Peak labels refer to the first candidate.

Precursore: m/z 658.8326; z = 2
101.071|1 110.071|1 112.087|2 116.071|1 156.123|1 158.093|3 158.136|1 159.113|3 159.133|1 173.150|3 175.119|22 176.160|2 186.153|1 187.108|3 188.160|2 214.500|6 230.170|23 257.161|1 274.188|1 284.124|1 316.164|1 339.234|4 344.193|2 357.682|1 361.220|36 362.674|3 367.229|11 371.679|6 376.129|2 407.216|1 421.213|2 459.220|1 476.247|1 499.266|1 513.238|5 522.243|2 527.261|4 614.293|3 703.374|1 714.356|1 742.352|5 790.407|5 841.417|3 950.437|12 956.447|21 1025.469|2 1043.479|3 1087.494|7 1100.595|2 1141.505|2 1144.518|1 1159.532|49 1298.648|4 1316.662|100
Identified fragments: 101.071 (imm. Q) | 110.071 (imm. H) | 112.087 (imm. R-NH3) | 158.093 (y1-NH3) | 159.113 (int. SV-CO) | 175.119 (y1) | 187.108 (int. SV) | 230.170 (intact tag) | 257.161 (y2-NH3) | 274.188 (y2) | 339.234 (a1) | 344.193 (y3-NH3) | 361.220 (y3) | 362.674 (b4-H2O++) | 367.229 (b1) | 371.679 (b4++) | 376.129 (int. C(cam)SQ) | 421.213 (b5++) | 459.220 (y4-NH3) | 476.247 (y4) | 499.266 (a2) | 513.238 (b7-H2O++) | 522.243 (b7++) | 527.261 (b2) | 614.293 (b3) | 703.374 (y6) | 714.356 (a4) | 742.352 (b4) | 790.407 (y7) | 841.417 (b5) | 950.437 (y8) | 956.447 (b6) | 1025.469 (b7-H2O) | 1043.479 (b7) | 1316.662 (precursor)
Proposed sequence: (tmt)-HC(cam)SQVDSVR (almost certain)
Molecular formula: C50[13C]4H90N17[15N]O18S | Calculated monoisotopic mass: 1315.6506 Da | Share of listed intensity explained: 77% | Backbone bonds with an ion: 8 of 8 | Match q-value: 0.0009 | From protein: Src substrate cortactin (CTTN, Q14247) | Residues: 111-119 | Species: Homo sapiens | Measured neutral mass: 1315.651 Da

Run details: Organism: Homo sapiens. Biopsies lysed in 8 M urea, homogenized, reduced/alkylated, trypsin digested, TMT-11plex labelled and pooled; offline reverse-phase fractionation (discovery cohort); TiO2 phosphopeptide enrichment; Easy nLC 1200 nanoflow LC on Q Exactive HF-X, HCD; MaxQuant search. Sample conditions: material: esophageal biopsy; multiplexed: Barrett's esophagus, paired adjacent normal and non-Barrett's control biopsies. The proteins underwent trypsin digestion. Which instrument? Q Exactive HF-X. Fragments with a clear isotope pattern were recalculated as singly charged ions.